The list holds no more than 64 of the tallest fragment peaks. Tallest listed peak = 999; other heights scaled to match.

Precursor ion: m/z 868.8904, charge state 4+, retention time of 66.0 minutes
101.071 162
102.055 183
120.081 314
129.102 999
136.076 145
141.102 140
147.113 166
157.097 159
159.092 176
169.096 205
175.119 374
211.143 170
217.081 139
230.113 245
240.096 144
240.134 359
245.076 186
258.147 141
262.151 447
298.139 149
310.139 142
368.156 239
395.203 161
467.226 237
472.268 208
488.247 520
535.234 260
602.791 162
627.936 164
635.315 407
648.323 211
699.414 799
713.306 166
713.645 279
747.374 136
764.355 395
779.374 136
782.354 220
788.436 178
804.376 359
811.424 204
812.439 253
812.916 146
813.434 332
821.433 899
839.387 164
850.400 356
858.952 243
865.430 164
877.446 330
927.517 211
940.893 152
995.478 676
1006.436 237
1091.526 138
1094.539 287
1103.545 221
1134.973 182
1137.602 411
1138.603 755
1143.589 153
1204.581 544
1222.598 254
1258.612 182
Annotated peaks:
175.119 → y1
262.151 → y2
488.247 → y4
635.315 → y5
764.355 → y6
877.446 → y7
1204.581 → y10
602.791 → y10^2
258.147 → b2
713.306 → b19^3
1134.973 → b20^2
240.134 → b2-H2O
169.096 → b3-H2O^2
298.139 → internal-EPA
101.071 → Imm-Q
102.055 → Imm-E
120.081 → Imm-F
713.645 → b19^3 isotope
Candidate sequences:
  KEPAEFN(deam)GDGAFLHDNHEQMPTEIEFPESR (confidence 60%)
  KEPAEFNGDGAFLHDN(deam)HEQMPTEIEFPESR (confidence 10%)
Same sequence; the site is what is uncertain.
Measured neutral mass: 3471.532 Da

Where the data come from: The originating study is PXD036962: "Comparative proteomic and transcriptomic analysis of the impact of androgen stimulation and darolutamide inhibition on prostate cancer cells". Species: Homo sapiens. Enzyme used for proteolysis: trypsin. Acquired on Q Exactive Plus with HCD.